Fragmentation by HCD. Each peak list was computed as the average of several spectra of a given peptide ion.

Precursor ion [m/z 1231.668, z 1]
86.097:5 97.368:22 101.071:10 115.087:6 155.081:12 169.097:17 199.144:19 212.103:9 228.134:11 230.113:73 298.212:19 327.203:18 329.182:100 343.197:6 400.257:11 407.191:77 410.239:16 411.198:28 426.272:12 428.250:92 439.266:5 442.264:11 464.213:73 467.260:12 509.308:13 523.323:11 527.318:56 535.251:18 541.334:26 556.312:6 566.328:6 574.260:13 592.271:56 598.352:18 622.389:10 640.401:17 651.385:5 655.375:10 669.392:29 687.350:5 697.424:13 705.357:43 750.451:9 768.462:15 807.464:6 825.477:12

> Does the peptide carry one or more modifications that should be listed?
No, nothing to report.

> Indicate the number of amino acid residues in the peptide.
It has 13 residues.

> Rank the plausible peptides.
TQVVVLGAGPAGY [99%]

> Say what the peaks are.
imm. L/I 86.097 | imm. Q 101.071 | internal GP 155.081 | internal PA 169.097 | internal VV 199.144 | internal QV 228.134 | b2 230.113 | internal VVV 298.212 | internal QVV 327.203 | b3 329.182 | a4 400.257 | y4 407.191 | internal QVVV 426.272 | b4 428.250 | y5 464.213 | b5 527.318 | y6 535.251 | y7 592.271 | b6-H2O 622.389 | b6 640.401 | b7 697.424 | y8 705.357 | b8-H2O 750.451 | b8 768.462 | b9-H2O 807.464 | b9 825.477

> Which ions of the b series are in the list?
b2, b3, b4, b5, b6, b7, b8 and b9.

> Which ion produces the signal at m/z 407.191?
m/z 407.191: y4, the last 4 residues (PAGY), charge 1+.

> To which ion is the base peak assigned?
You are looking at b3 at m/z 329.182, which corresponds to the first 3 residues (TQV), charge 1+.